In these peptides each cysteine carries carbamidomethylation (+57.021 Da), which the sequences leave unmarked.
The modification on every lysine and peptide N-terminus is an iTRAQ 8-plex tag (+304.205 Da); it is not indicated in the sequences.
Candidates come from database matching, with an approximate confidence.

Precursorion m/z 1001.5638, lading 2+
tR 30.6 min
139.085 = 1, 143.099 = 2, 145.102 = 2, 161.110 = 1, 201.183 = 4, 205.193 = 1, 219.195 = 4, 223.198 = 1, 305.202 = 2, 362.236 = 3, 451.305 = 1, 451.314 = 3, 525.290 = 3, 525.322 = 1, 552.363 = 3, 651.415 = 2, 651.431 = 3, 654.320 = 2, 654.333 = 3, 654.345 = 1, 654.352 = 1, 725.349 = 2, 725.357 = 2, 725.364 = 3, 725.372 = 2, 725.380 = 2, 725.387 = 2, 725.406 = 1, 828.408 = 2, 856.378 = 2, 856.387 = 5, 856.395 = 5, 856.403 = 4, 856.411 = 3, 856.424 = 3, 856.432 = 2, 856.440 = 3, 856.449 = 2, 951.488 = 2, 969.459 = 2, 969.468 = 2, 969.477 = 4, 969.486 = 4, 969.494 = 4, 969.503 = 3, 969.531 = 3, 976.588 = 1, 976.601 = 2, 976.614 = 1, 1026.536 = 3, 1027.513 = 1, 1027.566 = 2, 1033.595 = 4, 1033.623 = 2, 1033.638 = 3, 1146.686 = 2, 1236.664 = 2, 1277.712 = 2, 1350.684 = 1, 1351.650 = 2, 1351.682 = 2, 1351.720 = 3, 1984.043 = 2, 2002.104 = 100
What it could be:
- GYEAMLGPIDVTK | very high
Modifications: only the fixed ones
Formula: C76[13C]14H148N20[15N]2O26S
Calculated monoisotopic mass: 2001.1066 Da
Intensity explained: 15%
Bond coverage: 11 of 12
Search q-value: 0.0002
Order taken from the database: P8-I9
Fragment ions:
451.314 y1+
552.363 y2+
651.431 y3+
976.601 y6+
1033.623 y7+
1146.686 y8+
362.236 b1+
525.290 b2+
654.345 b3+
725.380 b4+
856.424 b5+
969.503 b6+
1026.536 b7+
1236.664 b9+
1351.682 b10+
951.488 b6-H2O+

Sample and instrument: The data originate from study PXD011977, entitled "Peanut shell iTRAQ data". This one is from Arachis hypogaea. The sample: run type: fraction series; material: shell; extract: high-pH reversed-phase peptide fraction; itraq channels: mixed treatment conditions. Proteolytic enzyme: trypsin. Measured on TripleTOF 5600.